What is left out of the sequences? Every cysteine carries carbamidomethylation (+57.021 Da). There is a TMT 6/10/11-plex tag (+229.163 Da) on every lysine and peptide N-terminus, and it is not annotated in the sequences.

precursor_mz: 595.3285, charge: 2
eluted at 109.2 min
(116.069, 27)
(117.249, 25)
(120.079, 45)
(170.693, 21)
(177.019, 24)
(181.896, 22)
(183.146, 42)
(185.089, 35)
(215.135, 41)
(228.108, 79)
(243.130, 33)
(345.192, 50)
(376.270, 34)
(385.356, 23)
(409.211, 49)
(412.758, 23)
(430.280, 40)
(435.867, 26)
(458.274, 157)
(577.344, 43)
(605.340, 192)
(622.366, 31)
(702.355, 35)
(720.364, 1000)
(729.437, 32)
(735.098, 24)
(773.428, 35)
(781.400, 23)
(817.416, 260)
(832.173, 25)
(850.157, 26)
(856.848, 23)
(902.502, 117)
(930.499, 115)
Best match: DLFDPIIQ (98%)
Formula: C53[13C]4H89N10[15N]O16; Error: -14.2 ppm; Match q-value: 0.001; Organism: Mus musculus; Precursor neutral mass: 1188.642 Da
Matched peaks:
120.079: F immonium
243.130: y2-NH3
345.192: b1
430.280: a2
458.274: b2
577.344: a3
605.340: b3
702.355: b4-H2O
720.364: b4
817.416: b5
902.502: a6
930.499: b6

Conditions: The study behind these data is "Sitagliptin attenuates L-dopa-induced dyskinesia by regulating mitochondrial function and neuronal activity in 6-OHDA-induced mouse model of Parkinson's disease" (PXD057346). Sample species: Mus musculus. Experimental condition: run type: fraction series; material: striatum; mixed conditions: vehicle + L-dopa and sitagliptin + L-dopa; fraction: fraction 05. The digestion used trypsin. MS2 spectra: HCD, acquired on Orbitrap Exploris 240.